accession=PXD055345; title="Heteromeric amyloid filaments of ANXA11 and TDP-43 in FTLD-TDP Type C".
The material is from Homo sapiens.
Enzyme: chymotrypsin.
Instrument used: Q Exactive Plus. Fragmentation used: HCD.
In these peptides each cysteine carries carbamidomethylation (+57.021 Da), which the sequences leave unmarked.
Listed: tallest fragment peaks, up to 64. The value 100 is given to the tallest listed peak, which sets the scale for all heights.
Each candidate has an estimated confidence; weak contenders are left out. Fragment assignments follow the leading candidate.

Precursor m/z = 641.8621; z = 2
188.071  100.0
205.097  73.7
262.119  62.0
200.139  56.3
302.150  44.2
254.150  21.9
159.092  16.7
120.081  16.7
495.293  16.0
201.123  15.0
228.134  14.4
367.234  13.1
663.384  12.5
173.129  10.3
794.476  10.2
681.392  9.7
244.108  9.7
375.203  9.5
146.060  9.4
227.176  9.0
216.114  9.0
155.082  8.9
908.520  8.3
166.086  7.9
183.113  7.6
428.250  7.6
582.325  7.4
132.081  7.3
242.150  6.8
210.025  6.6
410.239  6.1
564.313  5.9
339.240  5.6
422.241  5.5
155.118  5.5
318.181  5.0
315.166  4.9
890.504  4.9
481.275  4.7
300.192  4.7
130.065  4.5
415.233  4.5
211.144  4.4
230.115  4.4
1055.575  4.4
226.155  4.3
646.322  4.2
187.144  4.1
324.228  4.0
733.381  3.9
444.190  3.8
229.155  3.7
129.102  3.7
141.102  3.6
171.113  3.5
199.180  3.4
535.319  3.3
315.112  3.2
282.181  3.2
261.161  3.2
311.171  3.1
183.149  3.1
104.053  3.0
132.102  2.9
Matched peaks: 205.097 y1; 262.119 y2; 375.203 y3; 228.134 b2; 481.275 b5; 908.520 b9; 244.108 y2-H2O; 890.504 b9-H2O; 200.139 a2; 254.150 internal-PGV; 282.181 internal-SVI-H2O; 300.192 internal-SVI; 315.166 internal-QSV; 367.234 internal-IPGV; 428.250 internal-VIQS; 495.293 internal-PGVIQ; 582.325 internal-PGVIQS; 159.092 Imm-W
Putative IDs:
* NIPGVIQSVIGW, fairly high, 85%
* other, very low, 15%
PTMs: none; Monoisotopic mass: 1281.7081 Da; Matched intensity: 45%; Bond coverage: 5 of 11; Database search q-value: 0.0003; Organism: Homo sapiens; Observed mass: 1281.710 Da; Residues whose order the peaks leave open: N1-I2, P3-V5, I6-V9